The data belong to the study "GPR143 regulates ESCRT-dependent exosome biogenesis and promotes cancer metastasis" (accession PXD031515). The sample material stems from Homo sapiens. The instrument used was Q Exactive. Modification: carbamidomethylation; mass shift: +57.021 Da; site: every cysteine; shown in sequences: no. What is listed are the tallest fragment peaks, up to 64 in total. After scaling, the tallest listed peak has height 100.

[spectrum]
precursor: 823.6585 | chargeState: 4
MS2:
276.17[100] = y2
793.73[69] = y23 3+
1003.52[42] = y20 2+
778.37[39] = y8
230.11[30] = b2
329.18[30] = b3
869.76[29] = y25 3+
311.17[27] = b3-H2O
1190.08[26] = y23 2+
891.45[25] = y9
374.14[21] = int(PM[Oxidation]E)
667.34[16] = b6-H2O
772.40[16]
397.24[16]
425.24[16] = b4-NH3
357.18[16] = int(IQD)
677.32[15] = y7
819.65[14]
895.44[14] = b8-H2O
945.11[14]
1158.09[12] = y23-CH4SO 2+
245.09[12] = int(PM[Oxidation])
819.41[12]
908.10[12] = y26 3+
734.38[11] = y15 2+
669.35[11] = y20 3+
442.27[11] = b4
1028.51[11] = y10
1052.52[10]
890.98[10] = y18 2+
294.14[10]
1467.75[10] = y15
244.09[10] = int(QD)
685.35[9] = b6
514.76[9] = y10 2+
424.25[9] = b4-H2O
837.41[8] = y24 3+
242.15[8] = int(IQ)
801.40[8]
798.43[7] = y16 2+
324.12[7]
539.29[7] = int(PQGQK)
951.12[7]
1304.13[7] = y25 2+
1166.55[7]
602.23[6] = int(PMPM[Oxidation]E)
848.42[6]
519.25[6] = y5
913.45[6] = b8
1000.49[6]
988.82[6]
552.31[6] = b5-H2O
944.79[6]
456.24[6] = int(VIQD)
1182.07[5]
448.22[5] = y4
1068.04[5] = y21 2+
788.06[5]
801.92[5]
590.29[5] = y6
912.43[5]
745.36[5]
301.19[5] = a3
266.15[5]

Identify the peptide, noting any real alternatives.
QTVIQDPMPM[Oxidation]EPQGQKPLASAHLTSAAGDTR, fairly confident

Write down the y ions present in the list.
y2, y4, y5, y6, y7, y8, y9, y10, y15, y16, y18, y20, y21, y23, y24, y25 and y26.

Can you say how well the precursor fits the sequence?
Using the theoretical m/z of 823.6579, one obtains an error of +0.8 ppm.

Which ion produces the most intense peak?
The peak at m/z 276.17 belongs to y2, i.e. the last 2 residues (TR), charge 1+.